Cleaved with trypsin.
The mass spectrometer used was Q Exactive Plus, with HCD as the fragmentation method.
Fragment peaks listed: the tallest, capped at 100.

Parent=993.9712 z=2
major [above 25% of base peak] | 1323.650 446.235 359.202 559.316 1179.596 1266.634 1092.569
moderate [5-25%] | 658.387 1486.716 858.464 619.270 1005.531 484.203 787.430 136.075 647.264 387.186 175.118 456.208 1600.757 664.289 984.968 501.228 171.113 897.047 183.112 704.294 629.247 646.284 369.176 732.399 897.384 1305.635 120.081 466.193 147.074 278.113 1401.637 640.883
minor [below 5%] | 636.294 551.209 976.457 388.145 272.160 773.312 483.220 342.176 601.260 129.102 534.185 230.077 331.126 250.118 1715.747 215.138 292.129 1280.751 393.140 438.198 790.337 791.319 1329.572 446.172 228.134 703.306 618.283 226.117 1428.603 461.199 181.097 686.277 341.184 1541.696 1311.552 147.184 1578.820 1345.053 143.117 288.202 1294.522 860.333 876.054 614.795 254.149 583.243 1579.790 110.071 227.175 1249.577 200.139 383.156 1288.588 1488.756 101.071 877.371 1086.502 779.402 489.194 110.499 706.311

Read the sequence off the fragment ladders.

The precursor is at m/z 993.9712, its charge is 2+, and its neutral mass is 1985.928 Da.

y series, read from the C-terminus, beginning at water plus a proton (19.018):
y1 175.118: +156.100 = R
y3 359.202: +184.084 = a mass that would fit P + S
y4 446.235: +87.033 = S
y5 559.316: +113.081 = L/I
y6 658.387: +99.071 = V
y7 787.430: +129.043 = E
y8 858.464: +71.034 = A
y9 1005.531: +147.067 = F
y10 1092.569: +87.038 = S
y11 1179.596: +87.027 = S
y12 1266.634: +87.038 = S
y13 1323.650: +57.016 = G
y14 1486.716: +163.066 = Y
y15 1600.757: +114.041 = N
MH+ exceeds the last y ion by 386.18, corresponding to unidentified residues

Take a proton (1.007) as the start and read the b series from the N-terminus:
b2 171.113: +170.106 = a mass that would fit A + V, or G + L/I
b3 272.160: +101.047 = T
b4 387.186: +115.026 = D
b5 501.228: +114.042 = N
b6 664.289: +163.061 = Y
b? 1541.696: +877.407 = unidentified residues

Combined: [gap 170.106]TDNYGSSSFAEVLS[gap 184.084]R. These steps give only the mass of each gap. L stands for leucine or isoleucine, which have the same mass.

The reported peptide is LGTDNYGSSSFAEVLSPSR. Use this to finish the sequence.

170.106: LG, 170.106 by calculation
184.084: PS, 184.085 by calculation
Peptide mass: 1985.933 Da (calculated).

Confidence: high
Identified fragments: 120.081 is Imm-F; 136.075 is Imm-Y; 143.117 is a2; 171.113 is b2; 175.118 is y1; 230.077 is int(DN); 250.118 is int(NY-CO); 254.149 is b3-H2O; 272.160 is b3; 278.113 is int(NY); 331.126 is int(TDN); 342.176 is y3-NH3; 359.202 is y3; 369.176 is b4-H2O; 387.186 is b4; 388.145 is int(GTDN); 393.140 is int(DNY); 446.235 is y4; 483.220 is b5-H2O; 484.203 is b5-NH3; 501.228 is b5; 559.316 is y5; 636.294 is a6; 646.284 is b6-H2O; 647.264 is b6-NH3; 658.387 is y6; 664.289 is b6; 703.306 is b7-H2O; 704.294 is b7-NH3; 787.430 is y7; 790.337 is b8-H2O; 791.319 is b8-NH3; 858.464 is y8; 877.371 is b9-H2O; 984.968 is prec-H2O^2; 1005.531 is y9; 1092.569 is y10; 1179.596 is y11; 1266.634 is y12; 1305.635 is y13-H2O; 1311.552 is b13-H2O; 1323.650 is y13; 1486.716 is y14; 1541.696 is b15; 1600.757 is y15